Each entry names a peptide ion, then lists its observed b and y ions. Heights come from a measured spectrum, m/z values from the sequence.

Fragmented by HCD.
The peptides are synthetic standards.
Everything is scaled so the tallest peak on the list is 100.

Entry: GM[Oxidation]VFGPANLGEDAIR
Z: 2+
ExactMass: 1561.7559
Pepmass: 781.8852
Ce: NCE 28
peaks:
1358.706 [11] y13
1259.638 [42] y12
1112.569 [100] y11
1055.548 [65] y10
958.495 [8] y9
887.458 [21] y8
773.415 [11] y7
753.375 [3] y14^2
679.857 [7] y13^2
676.312 [3] b7
660.331 [34] y6
630.323 [10] y12^2
603.310 [4] y5
556.788 [9] y11^2
528.278 [15] y10^2
508.222 [6] b5
474.267 [5] y4
451.201 [6] b4
444.233 [7] y8^2
359.240 [12] y3
304.133 [50] b3
288.203 [3] y2
205.064 [57] b2
175.119 [12] y1

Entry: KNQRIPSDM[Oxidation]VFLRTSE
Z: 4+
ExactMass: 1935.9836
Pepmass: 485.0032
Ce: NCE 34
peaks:
1086.536 [2] b9
939.501 [2] b8
851.462 [7] y7
824.474 [2] b7
752.394 [58] y6
666.840 [2] b11^2
640.389 [4] b5
605.325 [97] y5
597.317 [3] b15^3
593.306 [27] b10^2
568.307 [2] b14^3
543.772 [77] b9^2
534.624 [3] b13^3
527.305 [1] b4
492.241 [23] y4
470.254 [100] b8^2
426.235 [1] y7^2
412.741 [6] b7^2
376.701 [3] y6^2
369.224 [2] b6^2
362.850 [8] b9^3
336.140 [2] y3
320.698 [3] b5^2
264.156 [1] b4^2
235.092 [4] y2
148.060 [28] y1

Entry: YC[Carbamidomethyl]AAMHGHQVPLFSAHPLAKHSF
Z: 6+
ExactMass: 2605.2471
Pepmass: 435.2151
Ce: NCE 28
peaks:
1094.574 [4] y10
928.355 [20] b8
799.446 [92] y7
791.296 [7] b7
726.393 [14] y13^2
702.393 [16] y6
683.313 [5] b12^2
677.867 [36] y12^2
626.771 [5] b11^2
621.325 [92] y11^2
589.309 [28] y5
578.245 [48] b10^2
547.791 [77] y10^2
528.711 [100] b9^2
518.272 [12] y4
504.275 [11] y9^2
484.598 [21] y13^3
468.756 [32] y8^2
466.175 [15] b4
464.681 [70] b8^2
400.227 [67] y7^2
395.138 [17] b3
390.177 [58] y3
385.832 [10] b10^3
352.809 [46] b9^3
324.101 [45] b2
312.840 [5] y8^3
253.118 [38] y2
166.086 [29] y1

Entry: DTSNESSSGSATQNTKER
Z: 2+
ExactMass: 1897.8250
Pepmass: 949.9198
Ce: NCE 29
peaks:
1724.721 [15] b17
1481.683 [17] y14
1352.640 [100] y13
1265.608 [82] y12
1178.576 [63] y11
1091.544 [72] y10
1034.522 [24] y9
947.490 [33] y8
892.406 [73] y17^2
876.453 [44] y7
841.882 [76] y16^2
798.366 [25] y15^2
775.406 [25] y6
741.345 [34] y14^2
676.824 [29] y13^2
647.347 [27] y5
634.231 [24] b6
547.199 [40] b5
533.304 [16] y4
418.157 [14] b4
304.162 [18] y2
217.082 [15] b2
175.119 [18] y1

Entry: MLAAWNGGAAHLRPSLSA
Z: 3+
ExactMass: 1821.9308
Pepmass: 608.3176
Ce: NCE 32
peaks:
1507.776 [1] y15
1436.739 [2] y14
1250.660 [23] y13
1136.617 [32] y12
1079.596 [11] y11
1022.574 [8] y10
951.537 [26] y9
880.500 [33] y8
846.452 [15] y17^2
789.910 [100] y16^2
767.391 [1] b15^2
754.392 [55] y15^2
743.441 [31] y7
718.873 [69] y14^2
675.348 [2] b13^2
630.357 [30] y6
625.834 [58] y13^2
573.285 [2] b5
568.812 [28] y12^2
540.301 [6] y11^2
511.791 [3] y10^2
476.272 [5] y9^2
474.256 [31] y5
440.754 [8] y8^2
387.206 [6] b4
377.203 [1] y4
316.169 [52] b3
290.171 [2] y3
245.132 [96] b2
177.087 [8] y2

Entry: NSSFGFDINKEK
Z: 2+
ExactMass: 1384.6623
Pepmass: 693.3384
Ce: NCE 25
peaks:
1271.627 [2] y11
1239.564 [10] b11
1184.595 [38] y10
1110.521 [2] b10
1097.563 [49] y9
982.427 [1] b9
950.494 [83] y8
893.473 [21] y7
868.384 [3] b8
755.299 [9] b7
746.404 [30] y6
640.273 [4] b6
636.317 [67] y11^2
631.377 [33] y5
620.286 [1] b11^2
592.801 [100] y10^2
555.764 [1] b10^2
549.285 [32] y9^2
518.293 [21] y4
493.204 [6] b5
475.751 [7] y8^2
447.240 [2] y7^2
436.183 [4] b4
404.250 [11] y3
373.706 [1] y6^2
289.114 [21] b3
276.155 [17] y2
202.082 [88] b2
147.113 [17] y1

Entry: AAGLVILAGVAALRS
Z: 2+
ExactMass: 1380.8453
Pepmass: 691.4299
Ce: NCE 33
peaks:
1239.778 [4] y13
1069.673 [54] y11
970.604 [100] y10
865.551 [5] b10
857.520 [88] y9
744.436 [78] y8
709.461 [3] b8
673.399 [85] y7
638.424 [9] b7
616.378 [9] y6
525.340 [26] b6
517.309 [21] y5
446.272 [13] y4
412.255 [45] b5
375.235 [5] y3
313.187 [50] b4
262.151 [5] y2
200.103 [31] b3
143.081 [8] b2
106.050 [4] y1

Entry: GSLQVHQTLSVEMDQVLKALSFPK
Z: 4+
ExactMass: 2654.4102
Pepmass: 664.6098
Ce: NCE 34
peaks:
1245.720 [10] y11
1135.614 [8] y20^2
1130.693 [8] y10
1017.551 [12] y18^2
1002.635 [14] y9
964.521 [8] b9
953.521 [6] y17^2
903.566 [44] y8
902.997 [12] y16^2
851.437 [24] b8
846.455 [62] y15^2
837.793 [12] y22^3
802.939 [27] y14^2
790.482 [24] y7
757.412 [10] y20^3
753.405 [60] y13^2
750.389 [9] b7
724.389 [21] y19^3
688.884 [45] y12^2
662.387 [29] y6
623.364 [20] y11^2
622.331 [8] b6
591.350 [13] y5
565.850 [8] y10^2
482.764 [6] b9^2
478.266 [20] y4
391.234 [13] y3
386.203 [6] b4
258.145 [8] b3
244.166 [100] y2
147.113 [25] y1
145.061 [9] b2

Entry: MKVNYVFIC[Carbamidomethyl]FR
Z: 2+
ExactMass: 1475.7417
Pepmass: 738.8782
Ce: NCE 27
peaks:
1217.614 [100] y9
1118.545 [84] y8
1004.502 [38] y7
841.439 [61] y6
742.370 [84] y5
673.358 [42] y10^2
482.218 [25] y3
359.211 [53] b3
260.143 [32] b2
175.119 [38] y1

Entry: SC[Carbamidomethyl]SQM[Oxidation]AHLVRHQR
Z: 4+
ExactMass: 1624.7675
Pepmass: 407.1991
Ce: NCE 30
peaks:
689.860 [7] y11^2
646.344 [19] y10^2
582.314 [79] y9^2
513.586 [8] y12^3
508.797 [100] y8^2
473.278 [65] y7^2
460.242 [25] y11^3
440.236 [13] y3
431.232 [5] y10^3
404.749 [52] y6^2
388.545 [12] y9^3
348.207 [16] y5^2
339.534 [6] y8^3
315.854 [18] y7^3
303.178 [6] y2
298.672 [5] y4^2
248.070 [25] b2
175.119 [34] y1

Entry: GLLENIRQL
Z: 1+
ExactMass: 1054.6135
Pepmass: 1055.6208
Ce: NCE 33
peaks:
924.526 [37] b8
885.515 [9] y7
796.468 [100] b7
643.389 [93] y5
640.366 [47] b6
529.346 [16] y4
527.282 [33] b5
416.262 [21] y3
413.239 [17] b4
284.197 [27] b3
260.160 [11] y2

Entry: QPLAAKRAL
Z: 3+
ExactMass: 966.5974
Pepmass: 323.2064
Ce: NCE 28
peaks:
742.493 [12] y7
629.409 [48] y6
558.372 [65] y5
487.335 [67] y4
420.277 [12] y8^2
418.759 [50] b8^2
410.240 [6] b4
383.240 [7] b7^2
371.750 [31] y7^2
359.240 [35] y3
315.208 [100] y6^2
279.690 [42] y5^2
244.171 [8] y4^2
226.119 [1] b2
203.139 [2] y2
132.102 [4] y1

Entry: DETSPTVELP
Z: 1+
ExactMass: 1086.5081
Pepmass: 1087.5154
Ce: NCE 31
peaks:
972.452 [100] b9
859.368 [95] b8
742.398 [9] y7
730.325 [47] b7
655.366 [54] y6
631.257 [18] b6
558.313 [7] y5
530.209 [4] b5
433.157 [16] b4
346.124 [8] b3
245.077 [8] b2
229.155 [4] y2
116.071 [4] y1

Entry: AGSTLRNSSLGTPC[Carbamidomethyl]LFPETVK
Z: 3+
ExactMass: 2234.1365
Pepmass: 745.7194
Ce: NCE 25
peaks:
1248.629 [3] y11
1191.608 [2] y10
1145.591 [32] b12
1090.560 [41] y9
1044.543 [9] b11
995.489 [2] b19^2
993.507 [8] y8
987.522 [11] b10
903.464 [1] y16^2
874.438 [7] b9
833.477 [9] y7
831.917 [2] b16^2
787.406 [2] b8
758.383 [1] b15^2
720.393 [15] y6
701.841 [2] b14^2
700.374 [1] b7
681.360 [1] y12^2
621.826 [1] b13^2
596.308 [5] y10^2
586.331 [2] b6
573.324 [26] y5
545.784 [100] y9^2
522.775 [5] b11^2
497.257 [1] y8^2
494.265 [3] b10^2
437.723 [1] b9^2
430.230 [1] b5
347.229 [2] y3
246.181 [1] y2
216.098 [1] b3
147.113 [3] y1
129.066 [1] b2